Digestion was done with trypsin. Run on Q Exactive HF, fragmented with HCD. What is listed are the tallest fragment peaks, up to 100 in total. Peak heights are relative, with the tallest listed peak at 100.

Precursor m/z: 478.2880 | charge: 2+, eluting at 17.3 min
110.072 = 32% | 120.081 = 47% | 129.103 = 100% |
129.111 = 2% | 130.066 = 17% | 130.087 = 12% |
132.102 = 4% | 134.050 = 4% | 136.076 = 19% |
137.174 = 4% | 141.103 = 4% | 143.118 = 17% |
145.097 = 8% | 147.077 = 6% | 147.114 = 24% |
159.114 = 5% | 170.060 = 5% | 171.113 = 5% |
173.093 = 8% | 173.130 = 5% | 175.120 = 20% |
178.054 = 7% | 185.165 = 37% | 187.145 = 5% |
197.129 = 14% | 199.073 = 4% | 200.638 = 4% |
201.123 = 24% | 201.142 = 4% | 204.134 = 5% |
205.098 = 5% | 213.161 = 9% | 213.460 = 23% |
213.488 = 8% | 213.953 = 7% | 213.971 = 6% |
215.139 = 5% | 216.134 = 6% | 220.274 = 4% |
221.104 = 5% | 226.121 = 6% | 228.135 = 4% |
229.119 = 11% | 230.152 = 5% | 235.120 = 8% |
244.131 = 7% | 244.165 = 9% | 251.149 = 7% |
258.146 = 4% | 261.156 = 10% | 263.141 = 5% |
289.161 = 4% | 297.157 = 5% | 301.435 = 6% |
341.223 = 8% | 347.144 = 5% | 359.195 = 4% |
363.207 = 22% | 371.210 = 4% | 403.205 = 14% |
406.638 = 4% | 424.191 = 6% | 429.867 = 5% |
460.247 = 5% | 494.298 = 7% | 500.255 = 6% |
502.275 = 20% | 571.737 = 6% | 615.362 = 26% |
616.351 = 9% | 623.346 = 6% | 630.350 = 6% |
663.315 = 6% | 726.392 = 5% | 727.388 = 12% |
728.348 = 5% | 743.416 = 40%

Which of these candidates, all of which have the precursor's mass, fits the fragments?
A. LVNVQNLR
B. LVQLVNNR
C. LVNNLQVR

LVQLVNNR, option B. Matched b and y ions by option: 3 for A, 8 for B and 3 for C.

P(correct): 0.99
Assigned peaks: y1 = 175.120 | a2 = 185.165 | b2 = 213.161 | y2 = 289.161 | b3 = 341.223 | y3 = 403.205 | y4 = 502.275 | y5 = 615.362 | y6-NH3 = 726.392 | y6 = 743.416